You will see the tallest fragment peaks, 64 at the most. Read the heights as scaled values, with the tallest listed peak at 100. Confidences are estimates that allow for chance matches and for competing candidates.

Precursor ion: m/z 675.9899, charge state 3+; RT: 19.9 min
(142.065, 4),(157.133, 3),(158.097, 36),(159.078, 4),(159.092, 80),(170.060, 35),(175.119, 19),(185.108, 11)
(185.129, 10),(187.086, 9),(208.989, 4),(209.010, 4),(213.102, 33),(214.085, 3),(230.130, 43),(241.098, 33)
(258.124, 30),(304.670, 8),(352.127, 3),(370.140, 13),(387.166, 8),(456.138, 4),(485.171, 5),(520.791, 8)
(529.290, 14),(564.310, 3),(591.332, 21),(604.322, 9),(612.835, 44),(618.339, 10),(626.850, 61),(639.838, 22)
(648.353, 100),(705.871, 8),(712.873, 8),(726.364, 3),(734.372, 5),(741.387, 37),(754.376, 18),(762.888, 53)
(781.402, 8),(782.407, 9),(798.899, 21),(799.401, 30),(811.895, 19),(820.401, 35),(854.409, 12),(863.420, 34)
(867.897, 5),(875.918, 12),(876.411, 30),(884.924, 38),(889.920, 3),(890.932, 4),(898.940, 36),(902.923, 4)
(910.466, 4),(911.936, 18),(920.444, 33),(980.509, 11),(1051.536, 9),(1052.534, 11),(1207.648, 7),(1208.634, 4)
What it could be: {"WAEDGGDAPSPSK[+43.0058]RPWAR": 0.85}
Mods: carbamylation on K13
Elemental formula: C88H128N28O28
Explained intensity: 54%
Bonds covered: 12 of 17
Source protein: Prolyl hydroxylase EGLN2 (EGLN2, Q96KS0)
Protein positions: 121-138
Protein's organism: Homo sapiens
Measured neutral mass: 2024.948 Da
Ions assigned:
- 175.119: y_1
- 529.290: y_4
- 520.791: y_8++
- 564.310: y_9++
- 612.835: y_10++
- 648.353: y_11++
- 705.871: y_12++
- 734.372: y_13++
- 762.888: y_14++
- 820.401: y_15++
- 884.924: y_16++
- 920.444: y_17++
- 258.124: b_2
- 387.166: b_3
- 1207.648: y_10-NH3
- 604.322: y_10-NH3++
- 639.838: y_11-NH3++
- 754.376: y_14-NH3++
- 811.895: y_15-NH3++
- 875.918: y_16-H2O++
- 876.411: y_16-NH3++
- 911.936: y_17-NH3++
- 230.130: a_2
- 159.092: W immonium

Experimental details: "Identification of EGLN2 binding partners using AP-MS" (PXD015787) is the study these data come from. The sample is from Homo sapiens. Sample conditions: material: cell lysate GST pull-down; extract: GST affinity purification, tryptic peptides. Protease: trypsin. The spectra come from Q Exactive, and fragmentation was by HCD.